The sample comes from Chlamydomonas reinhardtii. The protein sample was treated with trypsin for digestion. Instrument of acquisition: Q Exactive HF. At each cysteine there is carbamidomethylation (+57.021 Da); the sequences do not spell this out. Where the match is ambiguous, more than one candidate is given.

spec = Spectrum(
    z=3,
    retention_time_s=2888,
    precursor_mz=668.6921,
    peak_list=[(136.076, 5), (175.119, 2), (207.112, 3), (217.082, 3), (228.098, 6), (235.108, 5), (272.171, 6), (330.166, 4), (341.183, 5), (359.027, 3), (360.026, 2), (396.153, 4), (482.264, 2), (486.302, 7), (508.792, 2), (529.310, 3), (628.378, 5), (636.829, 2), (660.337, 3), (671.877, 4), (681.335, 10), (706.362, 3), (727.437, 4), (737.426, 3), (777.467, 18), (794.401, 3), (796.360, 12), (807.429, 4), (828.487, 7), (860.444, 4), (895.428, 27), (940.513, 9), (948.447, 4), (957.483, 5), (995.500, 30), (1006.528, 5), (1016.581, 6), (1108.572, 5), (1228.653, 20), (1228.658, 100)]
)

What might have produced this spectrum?
YAVSELLPDSTTVVKEPR
Match probability: 99%

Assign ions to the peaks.
y_11+	1228.653
y_7+	828.487
y_2+	272.171
y_9+	1016.581
imm. Y	136.076
b_2+	235.108
y_5+	628.378
a_2+	207.112
y_4+	529.310
y_9++	508.792
y_1+	175.119

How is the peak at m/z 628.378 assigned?
m/z 628.378 is labelled y_5+, which refers to the last 5 residues (VKEPR), charge 1+.